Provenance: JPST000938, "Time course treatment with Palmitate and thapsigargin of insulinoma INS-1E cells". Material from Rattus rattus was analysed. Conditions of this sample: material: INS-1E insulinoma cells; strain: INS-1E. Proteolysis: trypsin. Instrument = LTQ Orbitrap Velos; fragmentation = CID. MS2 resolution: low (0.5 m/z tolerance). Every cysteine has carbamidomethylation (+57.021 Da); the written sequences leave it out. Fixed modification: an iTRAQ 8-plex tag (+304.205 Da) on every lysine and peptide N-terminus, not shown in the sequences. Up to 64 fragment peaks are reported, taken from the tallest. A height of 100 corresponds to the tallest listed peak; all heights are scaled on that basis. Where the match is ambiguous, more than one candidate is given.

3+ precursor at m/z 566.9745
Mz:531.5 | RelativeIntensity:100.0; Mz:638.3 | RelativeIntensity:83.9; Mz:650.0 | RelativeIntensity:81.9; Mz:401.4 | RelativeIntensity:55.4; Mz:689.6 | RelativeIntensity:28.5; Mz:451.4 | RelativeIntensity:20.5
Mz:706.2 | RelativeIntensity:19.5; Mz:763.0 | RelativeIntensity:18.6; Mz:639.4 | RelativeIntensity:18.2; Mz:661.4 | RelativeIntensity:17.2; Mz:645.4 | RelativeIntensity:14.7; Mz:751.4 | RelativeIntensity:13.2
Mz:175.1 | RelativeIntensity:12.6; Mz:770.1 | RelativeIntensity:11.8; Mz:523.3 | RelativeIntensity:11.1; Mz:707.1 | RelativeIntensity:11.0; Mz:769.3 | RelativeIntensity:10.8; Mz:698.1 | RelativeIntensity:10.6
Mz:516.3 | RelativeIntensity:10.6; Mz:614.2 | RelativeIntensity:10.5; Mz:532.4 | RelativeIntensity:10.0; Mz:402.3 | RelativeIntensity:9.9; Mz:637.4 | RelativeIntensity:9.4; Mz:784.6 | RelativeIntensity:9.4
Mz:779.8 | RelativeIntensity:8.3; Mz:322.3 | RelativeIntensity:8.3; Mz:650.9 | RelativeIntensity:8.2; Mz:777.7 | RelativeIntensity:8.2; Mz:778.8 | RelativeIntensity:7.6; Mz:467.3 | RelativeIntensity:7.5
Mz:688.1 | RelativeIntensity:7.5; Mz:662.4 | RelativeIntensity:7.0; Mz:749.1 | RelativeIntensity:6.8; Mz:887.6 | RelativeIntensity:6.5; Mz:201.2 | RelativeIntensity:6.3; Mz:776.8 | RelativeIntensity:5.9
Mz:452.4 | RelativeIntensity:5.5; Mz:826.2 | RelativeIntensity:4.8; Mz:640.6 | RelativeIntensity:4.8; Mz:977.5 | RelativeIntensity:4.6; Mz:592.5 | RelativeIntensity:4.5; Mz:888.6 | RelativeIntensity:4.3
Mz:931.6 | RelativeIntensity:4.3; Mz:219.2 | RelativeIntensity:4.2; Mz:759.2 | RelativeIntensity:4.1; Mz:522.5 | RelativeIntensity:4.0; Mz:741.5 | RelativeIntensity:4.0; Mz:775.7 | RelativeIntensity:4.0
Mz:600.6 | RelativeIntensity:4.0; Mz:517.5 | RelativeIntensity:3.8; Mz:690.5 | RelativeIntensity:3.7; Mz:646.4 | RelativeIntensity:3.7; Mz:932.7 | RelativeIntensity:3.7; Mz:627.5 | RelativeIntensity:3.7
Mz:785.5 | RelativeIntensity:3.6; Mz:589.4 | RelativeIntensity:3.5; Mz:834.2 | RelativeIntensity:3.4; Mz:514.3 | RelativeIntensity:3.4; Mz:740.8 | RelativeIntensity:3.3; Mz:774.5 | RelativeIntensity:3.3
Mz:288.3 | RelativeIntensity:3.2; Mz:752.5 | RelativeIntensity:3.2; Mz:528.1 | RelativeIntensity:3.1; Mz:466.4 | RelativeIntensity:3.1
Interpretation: W(+31.99)DLFREDLLR (90%)
Modified residues: dioxidation on W1
Calculated mass: 1697.9044 Da
Matched intensity: 58%
Precursor neutral mass: 1697.902 Da
Stretches of unproven order: F4-R5
Peak identities: {"175.1": "y1", "201.2": "y3++", "288.3": "y2", "401.4": "y3 or y6++", "516.3": "y4", "517.5": "y4 13C", "523.3": "b1", "531.5": "y8++", "592.5": "b6++", "638.3": "b2", "639.4": "b2 13C", "645.4": "y5", "646.4": "y5 13C", "650.0": "b7++", "706.2": "b8++", "751.4": "b3", "752.5": "b3 13C", "763.0": "b9++"}